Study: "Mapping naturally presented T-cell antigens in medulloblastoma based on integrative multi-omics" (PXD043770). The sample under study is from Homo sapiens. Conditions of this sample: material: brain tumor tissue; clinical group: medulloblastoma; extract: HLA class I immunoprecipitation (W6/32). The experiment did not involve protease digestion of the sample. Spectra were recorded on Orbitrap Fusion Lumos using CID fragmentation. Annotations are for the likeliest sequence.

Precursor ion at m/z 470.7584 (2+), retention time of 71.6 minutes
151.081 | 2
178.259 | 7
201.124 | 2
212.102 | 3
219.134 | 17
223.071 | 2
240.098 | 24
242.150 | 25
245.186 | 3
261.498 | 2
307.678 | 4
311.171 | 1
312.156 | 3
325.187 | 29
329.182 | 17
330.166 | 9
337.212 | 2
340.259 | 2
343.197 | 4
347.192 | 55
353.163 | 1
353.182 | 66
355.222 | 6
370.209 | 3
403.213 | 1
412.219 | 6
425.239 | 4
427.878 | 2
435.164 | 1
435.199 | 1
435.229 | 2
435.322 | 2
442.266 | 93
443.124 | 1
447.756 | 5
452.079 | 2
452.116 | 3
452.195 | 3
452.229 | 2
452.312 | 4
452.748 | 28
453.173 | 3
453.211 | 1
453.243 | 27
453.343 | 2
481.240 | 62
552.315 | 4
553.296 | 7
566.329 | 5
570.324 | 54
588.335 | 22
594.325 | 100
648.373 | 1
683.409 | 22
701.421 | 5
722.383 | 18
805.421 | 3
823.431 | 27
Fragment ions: 201.12 (y2-18) | 212.10 (a2) | 219.13 (y2) | 223.07 (b2-17) | 240.10 (b2) | 242.15 (int QI) | 325.19 (a3) | 329.18 (y3-18) | 330.17 (y3-17) | 343.20 (int IQT) | 347.19 (y3) | 353.18 (b3) | 370.21 (int QIQ) | 442.27 (y4-18) | 453.24 (a4) | 481.24 (b4) | 566.33 (a5) | 570.32 (y5-18) | 588.34 (y5) | 594.33 (b5) | 683.41 (y6-18) | 701.42 (y6) | 722.38 (b6) | 805.42 (b7-18) | 823.43 (b7)
Possible identities:
1. (pyro)-QQIQIQTV | 99%
Chemical formula: C41H69N11O14; Matched intensity: 85%; Backbone bonds with an ion: 6 of 7; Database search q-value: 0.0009; From protein: Transcriptional regulator QRICH1 (QRICH1, Q2TAL8); Species: Homo sapiens; Neutral mass: 939.502 Da; Residues whose order the peaks leave open: Q1-Q2